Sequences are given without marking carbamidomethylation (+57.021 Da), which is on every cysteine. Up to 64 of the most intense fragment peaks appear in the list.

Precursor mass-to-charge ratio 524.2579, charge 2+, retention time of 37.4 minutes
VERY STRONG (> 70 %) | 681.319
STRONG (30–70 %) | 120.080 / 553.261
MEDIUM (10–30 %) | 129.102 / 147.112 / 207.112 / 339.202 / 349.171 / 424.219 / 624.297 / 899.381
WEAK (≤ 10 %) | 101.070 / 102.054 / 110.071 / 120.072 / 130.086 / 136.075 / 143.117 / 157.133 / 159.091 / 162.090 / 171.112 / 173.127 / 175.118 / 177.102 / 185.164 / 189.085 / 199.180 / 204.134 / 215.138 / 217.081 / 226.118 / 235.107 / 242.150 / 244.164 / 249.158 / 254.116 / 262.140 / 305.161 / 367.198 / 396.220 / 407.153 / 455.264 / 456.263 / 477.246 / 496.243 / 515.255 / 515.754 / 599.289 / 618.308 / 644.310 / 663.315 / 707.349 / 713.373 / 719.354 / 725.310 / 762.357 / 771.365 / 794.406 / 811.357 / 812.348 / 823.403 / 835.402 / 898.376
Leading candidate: [Glu->pyro-Glu]-EAALGAGFSDK
ID confidence: 0.75
Close rivals: none of these, 0.25
What each peak is: 147.11 [y1 +K], 262.14 [y2 +D], 349.17 [y3 +S], 496.24 [y4 +F], 553.26 [y5 +G], 624.30 [y6 +A], 681.32 [y7 +G], 794.41 [y8 +L], 254.12 [b3 +[Glu->pyro-Glu]-EAA], 367.20 [b4 +L], 424.22 [b5 +G], 129.10 [y1-18], 130.09 [y1-17], 663.32 [y7-18], 477.25 [b6-18], 226.12 [a3], 339.20 [a4], 515.26 [prec-18^2], 143.12 [int. LG-28], 171.11 [int. LG], 207.11 [int. FS-28], 235.11 [int. FS], 242.15 [int. ALG], 407.15 [int. GFSD], 102.05 [imm(E)], 120.08 [imm(F)], 515.75 [prec-18^2 13C]

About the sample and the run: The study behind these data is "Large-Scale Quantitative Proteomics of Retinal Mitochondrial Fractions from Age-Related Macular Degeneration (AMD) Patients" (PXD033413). The sample derives from Homo sapiens. Conditions of this sample: material: retinal pigment epithelium, organelle-enriched fraction; clinical group: early AMD (Minnesota Grading System stage 2). The digestion used trypsin. For these measurements the instrument was Orbitrap Fusion Lumos.